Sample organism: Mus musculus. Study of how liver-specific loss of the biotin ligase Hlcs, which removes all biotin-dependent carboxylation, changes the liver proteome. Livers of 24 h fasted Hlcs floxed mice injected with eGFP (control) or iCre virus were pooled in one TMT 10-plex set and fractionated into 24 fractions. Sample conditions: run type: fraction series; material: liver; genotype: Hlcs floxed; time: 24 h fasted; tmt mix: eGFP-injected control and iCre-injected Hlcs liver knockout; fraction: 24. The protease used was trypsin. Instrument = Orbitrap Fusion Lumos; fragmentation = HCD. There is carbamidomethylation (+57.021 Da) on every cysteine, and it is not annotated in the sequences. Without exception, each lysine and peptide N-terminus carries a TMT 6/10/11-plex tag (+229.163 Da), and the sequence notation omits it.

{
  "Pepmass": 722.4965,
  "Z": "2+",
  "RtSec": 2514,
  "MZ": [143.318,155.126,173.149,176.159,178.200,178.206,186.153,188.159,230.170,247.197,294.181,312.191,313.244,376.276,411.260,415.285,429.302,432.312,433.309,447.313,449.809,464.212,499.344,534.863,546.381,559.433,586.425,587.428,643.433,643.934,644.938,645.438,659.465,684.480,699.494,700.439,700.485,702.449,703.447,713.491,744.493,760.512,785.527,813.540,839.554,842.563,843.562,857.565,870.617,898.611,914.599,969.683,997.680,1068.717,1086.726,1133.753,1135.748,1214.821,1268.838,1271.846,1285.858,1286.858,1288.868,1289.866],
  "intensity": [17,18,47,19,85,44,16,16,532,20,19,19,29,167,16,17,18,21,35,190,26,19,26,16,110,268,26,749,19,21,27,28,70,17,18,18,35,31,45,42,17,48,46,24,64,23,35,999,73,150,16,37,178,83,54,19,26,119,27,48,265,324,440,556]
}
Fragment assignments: {"y1": 376.276, "y2": 447.313, "y3": 546.381, "y4": 659.465, "y5": 760.512, "y6": 857.565, "b1": 587.428, "b2": 684.480, "b3": 785.527, "b4": 898.611, "b4(2+)": 449.809, "b5": 997.680, "b5(2+)": 499.344, "b6": 1068.717, "b6(2+)": 534.863, "y2-H2O": 429.302, "y6-H2O": 839.554, "a1": 559.433, "a4": 870.617, "a5": 969.683, "p-H2O(2+)": 713.491, "int(PTL-H2O)": 294.181, "int(PTL)": 312.191, "int(PTLV)": 411.260, "whole tag": 230.170}
What it could be:
- KPTLVAK | 0.99
Modified residues: only the fixed ones | Elemental formula: C59[13C]12H125N12[15N]3O15 | Calculated monoisotopic mass: 1442.9793 Da | Explained intensity: 60% | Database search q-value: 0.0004 | From protein: Elongation factor 1-delta (Eef1d, P57776) | Residues: 189-195 | Protein's organism: Mus musculus | Precursor neutral mass: 1442.978 Da | Order not shown by the fragments: none